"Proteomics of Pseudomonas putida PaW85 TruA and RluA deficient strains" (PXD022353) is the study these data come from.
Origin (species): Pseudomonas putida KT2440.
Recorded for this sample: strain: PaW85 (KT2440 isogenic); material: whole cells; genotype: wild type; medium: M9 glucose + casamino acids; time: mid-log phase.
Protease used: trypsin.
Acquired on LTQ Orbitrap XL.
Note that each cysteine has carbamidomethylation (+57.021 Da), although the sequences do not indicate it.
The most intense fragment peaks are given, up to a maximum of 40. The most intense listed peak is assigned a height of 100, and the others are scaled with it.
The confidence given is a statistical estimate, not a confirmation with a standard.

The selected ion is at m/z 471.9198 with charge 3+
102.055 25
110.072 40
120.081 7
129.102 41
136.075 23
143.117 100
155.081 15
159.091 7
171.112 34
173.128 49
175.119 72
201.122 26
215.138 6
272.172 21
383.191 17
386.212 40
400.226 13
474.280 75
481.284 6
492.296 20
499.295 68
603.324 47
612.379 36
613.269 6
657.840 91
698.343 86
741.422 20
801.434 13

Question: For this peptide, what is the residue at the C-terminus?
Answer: R, that is, arginine.

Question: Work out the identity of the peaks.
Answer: 175.119 y1 +R | 474.280 y3 +WL | 603.324 y4 +E | 657.840 y10²⁺ | 201.122 b2 +VT | 698.343 b6 | 173.128 a2 | 102.055 Imm-E | 159.091 Imm-W

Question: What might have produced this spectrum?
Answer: VTRPEDLEWLR, 99%